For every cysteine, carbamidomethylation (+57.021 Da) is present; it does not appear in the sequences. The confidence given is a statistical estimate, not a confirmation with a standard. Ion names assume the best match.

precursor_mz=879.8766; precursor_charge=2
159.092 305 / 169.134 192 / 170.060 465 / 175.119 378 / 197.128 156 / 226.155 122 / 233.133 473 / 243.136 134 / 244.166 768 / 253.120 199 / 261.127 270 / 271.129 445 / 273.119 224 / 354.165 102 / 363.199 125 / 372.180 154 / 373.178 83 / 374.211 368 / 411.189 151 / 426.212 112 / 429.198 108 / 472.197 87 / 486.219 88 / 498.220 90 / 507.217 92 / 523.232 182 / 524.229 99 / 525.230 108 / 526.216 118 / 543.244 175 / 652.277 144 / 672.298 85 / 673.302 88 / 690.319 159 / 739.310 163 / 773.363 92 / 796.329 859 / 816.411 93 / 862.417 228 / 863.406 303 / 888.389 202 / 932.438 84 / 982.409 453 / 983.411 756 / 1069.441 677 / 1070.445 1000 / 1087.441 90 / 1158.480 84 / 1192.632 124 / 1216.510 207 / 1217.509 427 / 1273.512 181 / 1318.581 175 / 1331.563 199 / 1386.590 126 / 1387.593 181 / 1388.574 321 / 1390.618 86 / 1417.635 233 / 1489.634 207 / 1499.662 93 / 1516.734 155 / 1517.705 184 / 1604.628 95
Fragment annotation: {"y1 +R": 175.119, "y3 +ST": 363.199, "y4 +C": 523.232, "y5 +E": 652.277, "y6 +S": 739.310, "y7 +G": 796.329, "y8 +W": 982.409, "y9 +S": 1069.441, "y10 +F": 1216.510, "y12 +GN": 1387.593, "b2 +[Acetyl]-LD": 271.129, "b3 +T": 372.180, "b4 +G": 429.198, "b5 +N": 543.244, "b6 +F": 690.319, "b2-H2O": 253.120, "b3-H2O": 354.165, "b4-H2O": 411.189, "b5-H2O": 525.230, "b5-NH3": 526.216, "b6-H2O": 672.298, "a2": 243.136, "int(TGN)": 273.119, "imm W": 159.092}
Likeliest peptide: [Acetyl]-LDTGNFSWGSECSTR, 0.70

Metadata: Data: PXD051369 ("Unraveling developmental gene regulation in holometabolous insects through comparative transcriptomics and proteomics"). Taxon: Bombyx mori. Sample details: material: whole animal; time: pupa, day 3 post-pupation; stage: pupa. enzyme=trypsin. Fragmentation by HCD; spectra measured on Orbitrap Exploris 480.